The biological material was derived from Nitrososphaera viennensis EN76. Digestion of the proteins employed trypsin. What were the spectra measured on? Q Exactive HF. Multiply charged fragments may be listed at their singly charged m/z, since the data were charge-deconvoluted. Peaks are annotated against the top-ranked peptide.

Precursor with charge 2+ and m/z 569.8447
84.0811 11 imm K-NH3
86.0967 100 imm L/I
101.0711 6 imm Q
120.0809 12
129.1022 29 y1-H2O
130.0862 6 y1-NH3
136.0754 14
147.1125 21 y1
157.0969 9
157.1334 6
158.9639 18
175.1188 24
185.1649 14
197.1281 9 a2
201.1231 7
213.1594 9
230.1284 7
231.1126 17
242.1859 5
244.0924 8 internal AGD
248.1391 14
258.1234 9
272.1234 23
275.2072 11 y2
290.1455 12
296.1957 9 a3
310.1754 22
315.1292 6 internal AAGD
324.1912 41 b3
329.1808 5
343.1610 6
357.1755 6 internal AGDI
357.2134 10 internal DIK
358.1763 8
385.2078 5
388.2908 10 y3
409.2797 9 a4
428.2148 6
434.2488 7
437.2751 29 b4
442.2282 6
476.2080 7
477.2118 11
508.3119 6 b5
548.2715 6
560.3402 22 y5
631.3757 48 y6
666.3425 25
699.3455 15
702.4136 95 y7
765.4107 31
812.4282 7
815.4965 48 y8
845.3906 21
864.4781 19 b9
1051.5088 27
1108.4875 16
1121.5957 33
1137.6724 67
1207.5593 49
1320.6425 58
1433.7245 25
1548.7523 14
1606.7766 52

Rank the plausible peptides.
[Gln->pyro-Glu]-QIVLAAGDIKK
How sure: high

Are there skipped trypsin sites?
1; cleavage was missed after K10.